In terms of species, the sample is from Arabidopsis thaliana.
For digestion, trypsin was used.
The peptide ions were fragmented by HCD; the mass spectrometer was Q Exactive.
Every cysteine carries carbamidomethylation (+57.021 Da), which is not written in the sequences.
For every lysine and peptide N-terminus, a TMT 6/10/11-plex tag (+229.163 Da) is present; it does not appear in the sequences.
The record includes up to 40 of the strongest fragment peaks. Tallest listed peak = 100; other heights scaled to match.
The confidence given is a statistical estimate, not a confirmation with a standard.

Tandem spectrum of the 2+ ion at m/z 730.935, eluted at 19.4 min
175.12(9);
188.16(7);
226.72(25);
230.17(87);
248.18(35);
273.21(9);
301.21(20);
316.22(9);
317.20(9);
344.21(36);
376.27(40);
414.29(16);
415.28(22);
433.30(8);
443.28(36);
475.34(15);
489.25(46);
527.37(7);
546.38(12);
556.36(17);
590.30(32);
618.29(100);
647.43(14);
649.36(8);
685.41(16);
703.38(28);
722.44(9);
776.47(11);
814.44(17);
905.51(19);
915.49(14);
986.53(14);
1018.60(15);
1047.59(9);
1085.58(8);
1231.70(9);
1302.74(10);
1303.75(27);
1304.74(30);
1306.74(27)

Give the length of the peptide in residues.
It has 9 residues.

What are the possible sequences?
NVIEETAVK [high, 99%]

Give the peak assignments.
ion	m/z
whole tag	230.17
a1	316.22
b1	344.21
y1	376.27
a2	415.28
b2	443.28
y2	475.34
y3	546.38
b3	556.36
y4	647.43
b4	685.41
y5	776.47
b5	814.44
y6	905.51
b6	915.49
b7	986.53
y7	1018.60

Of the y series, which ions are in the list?
y1, y2, y3, y4, y5, y6 and y7.

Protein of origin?
Phototropin-1 (PHOT1, O48963), residues 587 to 595 (shared; other genes: 3).